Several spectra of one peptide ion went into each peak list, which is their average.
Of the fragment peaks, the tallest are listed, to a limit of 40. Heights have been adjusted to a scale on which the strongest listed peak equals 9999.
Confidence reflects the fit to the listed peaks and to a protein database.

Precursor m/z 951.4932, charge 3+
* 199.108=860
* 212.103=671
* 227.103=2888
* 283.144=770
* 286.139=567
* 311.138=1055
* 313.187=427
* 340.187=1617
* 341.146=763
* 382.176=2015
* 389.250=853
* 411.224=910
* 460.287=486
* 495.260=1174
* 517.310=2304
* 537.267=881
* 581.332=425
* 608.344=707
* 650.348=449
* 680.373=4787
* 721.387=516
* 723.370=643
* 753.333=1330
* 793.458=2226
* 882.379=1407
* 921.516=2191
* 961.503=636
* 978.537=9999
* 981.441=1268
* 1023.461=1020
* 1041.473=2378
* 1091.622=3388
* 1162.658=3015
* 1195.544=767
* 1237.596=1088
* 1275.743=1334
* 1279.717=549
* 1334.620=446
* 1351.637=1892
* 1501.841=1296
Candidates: {"FYALLDC(cam)GTPVNPELALGQIYGATLR": "99%"}
PTMs: carbamidomethylation on C7
Chemical formula: C130H202N32O38S
Explained intensity: 89%
Bonds covered: 18 of 25
Source protein: Probable hypoxanthine oxidase XdhD (xdhD, Q46814)
Position in protein: 833-858
Species: Escherichia coli
Fragment ions:
199.11: internal TP
212.10: internal NP
227.10: internal PE
283.14: a2
311.14: b2
340.19: internal PEL
341.15: internal NPE
382.18: b3
389.25: y3
411.22: internal PELA
460.29: y4
495.26: b4
517.31: y5
537.27: internal PVNPE
581.33: internal PELALG
608.34: b5
650.35: internal PVNPEL
680.37: y6
723.37: b6
793.46: y7
921.52: y8
961.50: y9-NH3
978.54: y9
1023.46: b9-H2O
1041.47: b9
1091.62: y10
1162.66: y11
1237.60: b11
1275.74: y12
1334.62: b12-NH3
1351.64: b12
1501.84: y14

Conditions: Sampled organism(s): Escherichia coli. MS2 fragmentation method: HCD.